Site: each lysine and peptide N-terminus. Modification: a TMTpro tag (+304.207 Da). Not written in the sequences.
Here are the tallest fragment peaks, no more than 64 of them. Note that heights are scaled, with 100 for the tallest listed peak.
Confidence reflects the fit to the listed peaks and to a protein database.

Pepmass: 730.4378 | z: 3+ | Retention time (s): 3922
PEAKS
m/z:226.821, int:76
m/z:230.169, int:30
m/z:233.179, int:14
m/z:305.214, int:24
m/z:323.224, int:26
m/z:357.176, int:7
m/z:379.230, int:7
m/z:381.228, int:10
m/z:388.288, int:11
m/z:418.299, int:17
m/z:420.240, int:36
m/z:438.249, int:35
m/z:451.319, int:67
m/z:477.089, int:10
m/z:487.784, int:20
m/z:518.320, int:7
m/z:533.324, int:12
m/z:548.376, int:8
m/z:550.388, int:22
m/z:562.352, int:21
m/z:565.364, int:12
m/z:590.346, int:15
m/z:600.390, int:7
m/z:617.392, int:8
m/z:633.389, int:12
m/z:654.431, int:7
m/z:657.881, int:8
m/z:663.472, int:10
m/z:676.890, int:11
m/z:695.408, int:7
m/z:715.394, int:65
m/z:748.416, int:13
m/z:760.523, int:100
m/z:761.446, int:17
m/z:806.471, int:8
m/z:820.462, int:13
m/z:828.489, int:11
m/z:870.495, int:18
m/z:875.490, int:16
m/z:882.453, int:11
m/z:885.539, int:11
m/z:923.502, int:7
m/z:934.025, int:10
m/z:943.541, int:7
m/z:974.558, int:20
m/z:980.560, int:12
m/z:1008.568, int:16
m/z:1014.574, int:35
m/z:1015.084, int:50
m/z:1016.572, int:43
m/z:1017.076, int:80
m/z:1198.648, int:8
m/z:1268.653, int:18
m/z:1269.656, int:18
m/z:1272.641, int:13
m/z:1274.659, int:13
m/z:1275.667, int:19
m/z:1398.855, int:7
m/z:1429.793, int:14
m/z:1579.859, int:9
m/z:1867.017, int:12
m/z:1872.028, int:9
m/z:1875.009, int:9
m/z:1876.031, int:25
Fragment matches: 305.214 (tag ion) | 420.240 (b1) | 451.319 (y1) | 533.324 (b2) | 550.388 (y2) | 562.352 (a3) | 590.346 (b3) | 654.431 (y6²⁺) | 657.881 (b6²⁺) | 663.472 (y3) | 715.394 (b7²⁺) | 760.523 (y4) | 820.462 (b9²⁺) | 882.453 (b5) | 885.539 (y10²⁺) | 1429.793 (b7)
Peptide matches:
1. DIGYEKDPLVK (confidence 99%)
Mods: only the fixed ones
Monoisotopic mass: 2188.2925 Da
Share of listed intensity explained: 34%
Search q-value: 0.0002
Species: Bdellovibrio bacteriovorus
Order taken from the database: Y4-E5

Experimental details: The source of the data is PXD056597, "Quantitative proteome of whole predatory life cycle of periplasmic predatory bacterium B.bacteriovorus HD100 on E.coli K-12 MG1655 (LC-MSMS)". Sample organism: Bdellovibrio bacteriovorus HD100. The sample: strain: HD100 and K-12 MG1655; material: cell pellet; genotype: wild type; medium: Ca/HEPES buffer. The protease used was trypsin. Acquisition was done on Orbitrap Fusion Lumos.